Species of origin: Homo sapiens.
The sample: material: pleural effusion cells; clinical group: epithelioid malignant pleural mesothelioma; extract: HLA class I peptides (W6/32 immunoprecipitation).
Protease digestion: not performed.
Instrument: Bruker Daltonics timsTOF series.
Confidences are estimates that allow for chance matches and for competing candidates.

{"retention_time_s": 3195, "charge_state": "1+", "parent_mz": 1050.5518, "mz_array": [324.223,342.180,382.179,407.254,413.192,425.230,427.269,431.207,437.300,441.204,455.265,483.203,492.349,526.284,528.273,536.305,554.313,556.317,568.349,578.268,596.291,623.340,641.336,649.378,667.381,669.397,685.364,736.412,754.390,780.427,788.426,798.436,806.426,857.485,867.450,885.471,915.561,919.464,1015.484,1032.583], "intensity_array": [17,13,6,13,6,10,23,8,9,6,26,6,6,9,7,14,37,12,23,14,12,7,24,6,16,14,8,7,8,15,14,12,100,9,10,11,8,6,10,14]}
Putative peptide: IMPIITESF
Confidence in the match: confident, 99%
Elemental formula: C49H79N9O14S
Mass error: -2.1 ppm
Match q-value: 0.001
Protein match: Transcriptional regulator Kaiso (ZBTB33, Q86T24)
Position in protein: 163-171
Observed mass: 1049.545 Da
Order not fixed by the main ion series: I1-M2
Annotation: 806.43 = y7; 554.31 = int PIITE; 455.27 = b4; 568.35 = b5; 427.27 = a4; 324.22 = int PII; 780.43 = b7-H2O; 669.40 = b6; 342.18 = b3; 798.44 = b7; 596.29 = y5; 885.47 = b8; 867.45 = b8-H2O; 857.49 = a8; 431.21 = int ITES; 919.46 = y8-H2O; 483.20 = y4